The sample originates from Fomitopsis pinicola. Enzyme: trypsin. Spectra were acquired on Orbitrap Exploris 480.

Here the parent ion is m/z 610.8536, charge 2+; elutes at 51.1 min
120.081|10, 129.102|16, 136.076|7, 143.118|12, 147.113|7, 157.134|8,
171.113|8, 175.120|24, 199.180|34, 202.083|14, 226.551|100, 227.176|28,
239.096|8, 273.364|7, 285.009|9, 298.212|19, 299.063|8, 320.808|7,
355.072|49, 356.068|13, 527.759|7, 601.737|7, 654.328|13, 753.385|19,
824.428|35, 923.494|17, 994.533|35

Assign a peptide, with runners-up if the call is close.
LLAVAVTSYQR
Match confidence: near certain

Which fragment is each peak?
136.076 (imm(Y)), 143.118 (internal-AV-CO), 171.113 (internal-AV), 175.120 (y1), 199.180 (a2), 227.176 (b2), 298.212 (b3), 654.328 (y5), 753.385 (y6), 824.428 (y7), 923.494 (y8), 994.533 (y9)

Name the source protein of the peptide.
Eukaryotic translation initiation factor 3 subunit C (NIP1, S8FND6, Fomitopsis schrenkii), residues 272 to 282.

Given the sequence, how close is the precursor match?
The deviation from the calculated m/z of 610.8535 is +0.1 ppm.